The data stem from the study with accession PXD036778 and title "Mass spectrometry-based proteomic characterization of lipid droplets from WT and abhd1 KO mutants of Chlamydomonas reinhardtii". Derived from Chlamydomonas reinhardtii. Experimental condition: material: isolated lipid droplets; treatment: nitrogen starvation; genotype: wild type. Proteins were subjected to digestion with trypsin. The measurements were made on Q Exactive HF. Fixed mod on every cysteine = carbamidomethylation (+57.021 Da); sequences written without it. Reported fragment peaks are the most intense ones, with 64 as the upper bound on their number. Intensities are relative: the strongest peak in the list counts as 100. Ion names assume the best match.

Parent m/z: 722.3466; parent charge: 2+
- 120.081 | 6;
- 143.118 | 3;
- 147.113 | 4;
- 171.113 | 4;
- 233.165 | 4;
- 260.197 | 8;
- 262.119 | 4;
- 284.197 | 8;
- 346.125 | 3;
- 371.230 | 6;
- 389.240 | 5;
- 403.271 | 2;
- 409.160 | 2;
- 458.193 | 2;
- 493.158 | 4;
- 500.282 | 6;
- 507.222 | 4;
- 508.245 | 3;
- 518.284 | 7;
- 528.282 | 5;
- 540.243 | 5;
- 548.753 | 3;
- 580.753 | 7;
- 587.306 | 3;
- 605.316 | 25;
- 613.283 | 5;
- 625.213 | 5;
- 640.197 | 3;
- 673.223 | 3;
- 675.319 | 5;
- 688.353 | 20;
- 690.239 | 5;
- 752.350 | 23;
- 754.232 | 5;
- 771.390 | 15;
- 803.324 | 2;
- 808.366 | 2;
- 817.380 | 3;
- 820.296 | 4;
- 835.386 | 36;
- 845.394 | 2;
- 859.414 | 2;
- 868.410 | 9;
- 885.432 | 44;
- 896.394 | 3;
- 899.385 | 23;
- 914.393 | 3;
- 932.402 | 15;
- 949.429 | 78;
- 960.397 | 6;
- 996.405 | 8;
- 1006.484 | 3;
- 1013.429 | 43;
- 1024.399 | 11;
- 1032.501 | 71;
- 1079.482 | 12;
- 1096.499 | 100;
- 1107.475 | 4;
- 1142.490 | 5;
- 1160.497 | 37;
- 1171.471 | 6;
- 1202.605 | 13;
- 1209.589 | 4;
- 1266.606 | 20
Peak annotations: y1 at 147.113, y2 at 260.197, y3 at 389.240, y4 at 518.284, y5 at 605.316, y6 at 752.350, y7 at 899.385, y8 at 1013.429, y8²⁺ at 507.222, y9 at 1160.497, y9²⁺ at 580.753, b2 at 171.113, b3 at 284.197, y3-H2O at 371.230, y5-H2O at 587.306, y6-CH4SO at 688.353, y7-CH4SO at 835.386, y8-CH4SO at 949.429, y8-NH3 at 996.405, y9-CH4SO at 1096.499, y9-H2O at 1142.490, y9-CH4SO²⁺ at 548.753, y10-CH4SO at 1209.589, y11-CH4SO at 1266.606, b5-NH3 at 528.282, b6-NH3 at 675.319, a2 at 143.118, int(SEE) at 346.125, int(M(+15.99)SEE) at 493.158, Imm-F at 120.081
Leading candidate: LGIFNM(+15.99)M(+15.99)SEELK (0.99)
Mods: oxidation on M6 and oxidation on M7
Elemental formula: C62H102N14O21S2
Precursor mass error: +0.1 ppm
Explained intensity: 64%
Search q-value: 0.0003
Organism: Chlamydomonas reinhardtii